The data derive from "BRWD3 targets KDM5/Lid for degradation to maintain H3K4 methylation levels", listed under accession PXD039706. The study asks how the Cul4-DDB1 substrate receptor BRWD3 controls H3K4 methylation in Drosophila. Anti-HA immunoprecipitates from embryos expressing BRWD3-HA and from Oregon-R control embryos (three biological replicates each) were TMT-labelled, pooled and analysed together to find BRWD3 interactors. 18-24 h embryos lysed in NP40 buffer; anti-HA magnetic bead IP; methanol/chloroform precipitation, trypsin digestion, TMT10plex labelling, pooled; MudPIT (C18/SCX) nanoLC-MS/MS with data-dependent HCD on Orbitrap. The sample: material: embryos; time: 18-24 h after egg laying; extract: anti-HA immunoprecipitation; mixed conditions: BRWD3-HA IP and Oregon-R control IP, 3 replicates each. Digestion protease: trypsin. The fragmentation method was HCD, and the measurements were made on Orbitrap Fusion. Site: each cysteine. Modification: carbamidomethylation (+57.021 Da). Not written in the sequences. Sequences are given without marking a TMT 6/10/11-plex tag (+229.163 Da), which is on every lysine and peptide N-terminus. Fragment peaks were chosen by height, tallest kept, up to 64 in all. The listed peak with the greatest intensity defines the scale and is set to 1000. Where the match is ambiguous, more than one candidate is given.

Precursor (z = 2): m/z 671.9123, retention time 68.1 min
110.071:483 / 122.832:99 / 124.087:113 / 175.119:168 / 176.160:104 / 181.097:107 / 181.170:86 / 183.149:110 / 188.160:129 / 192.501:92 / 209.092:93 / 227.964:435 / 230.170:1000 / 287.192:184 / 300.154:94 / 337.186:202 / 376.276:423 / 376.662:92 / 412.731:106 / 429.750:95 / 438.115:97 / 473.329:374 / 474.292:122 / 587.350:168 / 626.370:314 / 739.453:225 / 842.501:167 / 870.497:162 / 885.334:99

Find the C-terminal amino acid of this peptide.
It is lysine (K).

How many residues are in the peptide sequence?
Peptide length = 8 residues.

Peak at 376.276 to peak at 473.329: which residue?
The residue mass of proline (P) is 97.053, which matches the gap of 97.053.

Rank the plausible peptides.
GPIELMPK
P(correct): 98%

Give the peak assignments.
230.170 intact tag; 287.192 b(1); 376.276 y(1); 473.329 y(2); 626.370 b(4); 739.453 b(5); 842.501 a(6); 870.497 b(6)